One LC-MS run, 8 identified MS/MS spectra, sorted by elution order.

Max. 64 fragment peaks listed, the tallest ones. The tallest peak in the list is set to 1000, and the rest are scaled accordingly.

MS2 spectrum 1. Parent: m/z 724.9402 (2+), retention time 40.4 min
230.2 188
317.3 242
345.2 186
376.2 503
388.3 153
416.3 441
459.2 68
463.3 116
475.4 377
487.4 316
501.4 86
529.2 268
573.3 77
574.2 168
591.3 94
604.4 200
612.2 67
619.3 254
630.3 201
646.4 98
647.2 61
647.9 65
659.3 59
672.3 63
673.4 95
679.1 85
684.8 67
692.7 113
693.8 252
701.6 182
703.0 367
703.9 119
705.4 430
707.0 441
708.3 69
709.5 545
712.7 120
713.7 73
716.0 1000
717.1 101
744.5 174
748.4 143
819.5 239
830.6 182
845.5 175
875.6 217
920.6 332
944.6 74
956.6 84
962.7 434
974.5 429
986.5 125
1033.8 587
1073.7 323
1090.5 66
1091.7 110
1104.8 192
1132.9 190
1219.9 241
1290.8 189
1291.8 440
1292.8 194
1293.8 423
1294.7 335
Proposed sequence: [TMT6plex]-SVASK[Acetyl]TEVK[TMT6plex]
Certainty: near certain, 99%
PTMs: a TMT 6/10/11-plex tag on the N-terminus, acetylation on K5 and a TMT 6/10/11-plex tag on K9 | Share of listed intensity explained: 45% | Species: Homo sapiens
Matched peaks: b1 (317.3), y1 (376.2), a2 (388.3), b2 (416.3), a3 (459.2), y2 (475.4), b3 (487.4), b4 (574.2), y3 (604.4), y4 (705.4), parent-H2O^2+ (716.0), b5 (744.5), b6 (845.5), y5 (875.6), y6-H2O (944.6), b7-H2O (956.6), y6 (962.7), b7 (974.5), y7 (1033.8), b8 (1073.7)

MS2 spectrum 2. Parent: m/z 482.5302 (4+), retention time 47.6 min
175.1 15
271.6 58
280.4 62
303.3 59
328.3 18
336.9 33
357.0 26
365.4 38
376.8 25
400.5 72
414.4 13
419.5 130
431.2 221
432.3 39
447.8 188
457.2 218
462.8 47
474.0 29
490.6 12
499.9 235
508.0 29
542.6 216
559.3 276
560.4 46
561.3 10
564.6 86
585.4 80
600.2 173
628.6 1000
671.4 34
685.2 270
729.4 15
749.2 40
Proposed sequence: [TMT6plex]-LHHHLFLAGLQQQR
Certainty: near certain, 99%
PTMs: a TMT 6/10/11-plex tag on the N-terminus | Share of listed intensity explained: 84% | Species: Homo sapiens
Matched peaks: y1 (175.1), y4^2+ (280.4), y2 (303.3), y5^2+ (336.9), y6^2+ (365.4), b9^3+ (419.5), y3 (431.2), y3 iso1 (432.3), y8^2+ or b10^3+ (457.2), b11^3+ (499.9), b6^2+ (508.0), b12^3+ (542.6), y4 (559.3), y4 iso1 (560.4), b7^2+ (564.6), b8^2+ (600.2), b9^2+ (628.6), b10^2+ (685.2), y6 (729.4), b11^2+ (749.2)

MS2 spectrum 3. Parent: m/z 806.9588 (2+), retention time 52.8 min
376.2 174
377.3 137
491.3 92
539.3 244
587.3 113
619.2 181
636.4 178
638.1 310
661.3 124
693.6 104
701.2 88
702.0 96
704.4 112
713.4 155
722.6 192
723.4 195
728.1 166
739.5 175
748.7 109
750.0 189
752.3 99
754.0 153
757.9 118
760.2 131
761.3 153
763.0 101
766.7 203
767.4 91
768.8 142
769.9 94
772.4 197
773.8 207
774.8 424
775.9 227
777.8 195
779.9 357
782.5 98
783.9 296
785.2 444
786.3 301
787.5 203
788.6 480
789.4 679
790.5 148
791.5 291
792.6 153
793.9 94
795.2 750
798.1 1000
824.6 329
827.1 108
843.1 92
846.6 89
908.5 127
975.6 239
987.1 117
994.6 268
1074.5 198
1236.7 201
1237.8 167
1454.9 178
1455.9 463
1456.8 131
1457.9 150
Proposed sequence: [TMT6plex]-FNQK[Acetyl]GEVYK[TMT6plex]
Certainty: near certain, 99%
PTMs: a TMT 6/10/11-plex tag on the N-terminus, acetylation on K4 and a TMT 6/10/11-plex tag on K9 | Share of listed intensity explained: 32% | Species: Homo sapiens
Matched peaks: y1 (376.2), b2 (491.3), y2 (539.3), y3 (638.1), y4 (767.4), b4-NH3 (772.4), b4 (789.4), b4 iso1 (790.5), parent-H2O^2+ (798.1), y5 (824.6), b5 (846.6), b6 (975.6), y6 (994.6), b7 (1074.5), y8 (1236.7), y8 iso1 (1237.8)

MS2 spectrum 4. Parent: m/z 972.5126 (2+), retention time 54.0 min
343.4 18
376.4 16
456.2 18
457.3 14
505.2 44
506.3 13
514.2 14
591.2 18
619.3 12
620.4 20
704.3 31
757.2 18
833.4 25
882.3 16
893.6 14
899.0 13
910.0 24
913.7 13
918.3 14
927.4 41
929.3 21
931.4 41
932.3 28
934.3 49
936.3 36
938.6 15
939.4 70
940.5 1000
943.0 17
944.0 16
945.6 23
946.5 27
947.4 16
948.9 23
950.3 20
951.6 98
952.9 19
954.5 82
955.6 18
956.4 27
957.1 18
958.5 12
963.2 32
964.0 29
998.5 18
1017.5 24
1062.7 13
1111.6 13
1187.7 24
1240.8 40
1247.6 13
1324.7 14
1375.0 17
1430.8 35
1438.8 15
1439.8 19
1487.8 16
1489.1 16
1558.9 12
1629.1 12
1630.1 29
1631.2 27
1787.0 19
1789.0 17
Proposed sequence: [TMT6plex]-GVQGGEK[Acetyl]ALEIC[Carbamidomethyl]GAQR
Certainty: very likely, 90%
PTMs: a TMT 6/10/11-plex tag on the N-terminus, acetylation on K7 and carbamidomethylation on C12 | Share of listed intensity explained: 11% | Species: Homo sapiens
Matched peaks: y6 (704.3), y7 (833.4), b7 (927.4), y8-NH3 (929.3), y8 (946.5), y8 iso1 (947.4), y9 (1017.5), y10 (1187.7), b10 (1240.8), y13 (1430.8)

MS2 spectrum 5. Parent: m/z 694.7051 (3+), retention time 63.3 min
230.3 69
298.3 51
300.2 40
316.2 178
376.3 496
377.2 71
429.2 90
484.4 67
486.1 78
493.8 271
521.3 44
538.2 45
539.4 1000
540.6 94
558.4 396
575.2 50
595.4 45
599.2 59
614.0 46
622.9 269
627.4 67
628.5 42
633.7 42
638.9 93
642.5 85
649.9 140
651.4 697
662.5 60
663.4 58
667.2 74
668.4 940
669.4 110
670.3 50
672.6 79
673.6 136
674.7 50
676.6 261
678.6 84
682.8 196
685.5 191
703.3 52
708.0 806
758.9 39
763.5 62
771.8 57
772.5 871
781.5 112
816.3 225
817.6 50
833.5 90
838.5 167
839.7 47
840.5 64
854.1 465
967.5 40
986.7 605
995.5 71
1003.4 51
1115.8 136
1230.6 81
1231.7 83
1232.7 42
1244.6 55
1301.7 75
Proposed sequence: [TMT6plex]-SEEQLK[Acetyl]EEGIEYK[TMT6plex]
Certainty: near certain, 99%
PTMs: a TMT 6/10/11-plex tag on the N-terminus, acetylation on K6 and a TMT 6/10/11-plex tag on K13 | Share of listed intensity explained: 72% | Species: Homo sapiens
Matched peaks: y1 (376.3), y1 iso1 (377.2), b2-NH3 (429.2), y6^2+ (484.4), b6^2+ (493.8), y2-H2O (521.3), y2 (539.4), b7^2+ (558.4), b3 (575.2), b8^2+ (622.9), b9-H2O^2+ (642.5), b9^2+ (651.4), y3 (668.4), y3 iso1 (669.4), b4 (703.3), b10^2+ (708.0), b11^2+ (772.5), y4 (781.5), b5 (816.3), y5 (838.5), b12^2+ (854.1), y6 (967.5), b6 (986.7), b8 (1244.6), b9 (1301.7)

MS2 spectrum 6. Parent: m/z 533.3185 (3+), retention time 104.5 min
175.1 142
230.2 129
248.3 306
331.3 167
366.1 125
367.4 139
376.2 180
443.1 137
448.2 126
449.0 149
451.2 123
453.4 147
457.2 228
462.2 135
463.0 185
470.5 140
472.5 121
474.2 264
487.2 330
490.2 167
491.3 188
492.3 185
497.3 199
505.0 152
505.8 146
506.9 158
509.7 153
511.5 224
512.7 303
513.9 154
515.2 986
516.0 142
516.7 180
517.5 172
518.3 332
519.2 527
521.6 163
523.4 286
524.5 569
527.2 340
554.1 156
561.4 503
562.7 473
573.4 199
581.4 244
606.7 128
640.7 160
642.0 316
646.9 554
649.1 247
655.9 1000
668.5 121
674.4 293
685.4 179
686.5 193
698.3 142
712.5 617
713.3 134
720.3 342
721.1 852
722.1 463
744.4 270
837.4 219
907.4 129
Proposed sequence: [TMT6plex]-LRVYYLSWLR
Certainty: near certain, 99%
PTMs: a TMT 6/10/11-plex tag on the N-terminus | Share of listed intensity explained: 26%
Matched peaks: y1 (175.1), b5^2+ (463.0), y3 (474.2), b6^2+ (519.2), y4 (561.4), b7^2+ (562.7), b3-NH3 (581.4), b8^2+ (655.9), y5 (674.4), b9^2+ (712.5), y6 (837.4)

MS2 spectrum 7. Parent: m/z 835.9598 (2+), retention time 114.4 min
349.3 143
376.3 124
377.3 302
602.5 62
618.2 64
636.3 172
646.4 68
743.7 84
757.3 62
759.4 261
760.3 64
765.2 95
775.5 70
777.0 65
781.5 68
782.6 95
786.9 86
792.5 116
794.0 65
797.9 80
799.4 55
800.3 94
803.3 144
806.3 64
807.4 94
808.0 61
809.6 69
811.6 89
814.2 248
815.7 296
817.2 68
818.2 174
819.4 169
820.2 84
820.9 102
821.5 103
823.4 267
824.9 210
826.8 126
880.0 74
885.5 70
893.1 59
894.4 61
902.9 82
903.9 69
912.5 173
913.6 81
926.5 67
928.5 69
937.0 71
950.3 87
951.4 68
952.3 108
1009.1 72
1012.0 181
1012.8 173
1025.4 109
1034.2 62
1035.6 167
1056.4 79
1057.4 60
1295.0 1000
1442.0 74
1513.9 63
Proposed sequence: [TMT6plex]-FPTAIFESK[Acetyl]GFR
Certainty: very likely, 90%
PTMs: a TMT 6/10/11-plex tag on the N-terminus and acetylation on K9 | Share of listed intensity explained: 36% | Species: Homo sapiens
Matched peaks: a1 (349.3), b1 (377.3), y5 (636.3), b4 (646.4), b5 (759.4), b5 iso1 (760.3), y6 (765.2), parent-H2O^2+ (826.8), y7-H2O (894.4), y7 (912.5), y7 iso1 (913.6), y8 (1025.4), b7 (1035.6), y11 (1295.0)

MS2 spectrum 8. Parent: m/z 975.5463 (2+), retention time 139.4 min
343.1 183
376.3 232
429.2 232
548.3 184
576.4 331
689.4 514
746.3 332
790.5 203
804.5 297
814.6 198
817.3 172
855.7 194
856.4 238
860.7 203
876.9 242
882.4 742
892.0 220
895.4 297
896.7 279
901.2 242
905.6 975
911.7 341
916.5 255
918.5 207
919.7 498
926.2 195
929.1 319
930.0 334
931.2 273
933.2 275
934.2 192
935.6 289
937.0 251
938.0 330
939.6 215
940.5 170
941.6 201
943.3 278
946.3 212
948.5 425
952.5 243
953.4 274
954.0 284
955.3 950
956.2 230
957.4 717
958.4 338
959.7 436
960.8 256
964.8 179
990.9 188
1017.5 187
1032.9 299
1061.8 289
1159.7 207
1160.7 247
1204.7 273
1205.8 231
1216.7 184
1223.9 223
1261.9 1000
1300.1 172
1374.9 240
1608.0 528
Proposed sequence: [TMT6plex]-AQFIGPLVFGGMNLTR
Certainty: very likely, 90%
PTMs: a TMT 6/10/11-plex tag on the N-terminus | Share of listed intensity explained: 19% | Species: Homo sapiens
Matched peaks: b2 (429.2), a3 (548.3), b3 (576.4), b4 (689.4), b5 (746.3), y8 (895.4), b7-NH3 (939.6), y11 (1204.7), y11 iso1 (1205.8), y12 (1261.9), y13 (1374.9)

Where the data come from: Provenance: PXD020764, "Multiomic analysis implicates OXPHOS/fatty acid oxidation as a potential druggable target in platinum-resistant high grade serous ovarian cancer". Sample from Homo sapiens. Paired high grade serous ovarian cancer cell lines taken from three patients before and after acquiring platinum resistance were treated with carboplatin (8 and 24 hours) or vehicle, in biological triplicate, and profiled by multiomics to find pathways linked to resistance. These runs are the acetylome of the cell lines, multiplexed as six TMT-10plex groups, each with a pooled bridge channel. Conditions of this sample: material: cells; health: high grade serous ovarian cancer; extract: acetyl-lysine peptide enrichment (acetylome); multiplexed conditions: cell line pairs (platinum-sensitive and resistant), carboplatin 8 h, 24 h or vehicle, plus bridge channel. Cleaved with trypsin. Run on Orbitrap Fusion, fragmented with CID. Low-resolution MS/MS; allow 0.5 m/z on fragment masses.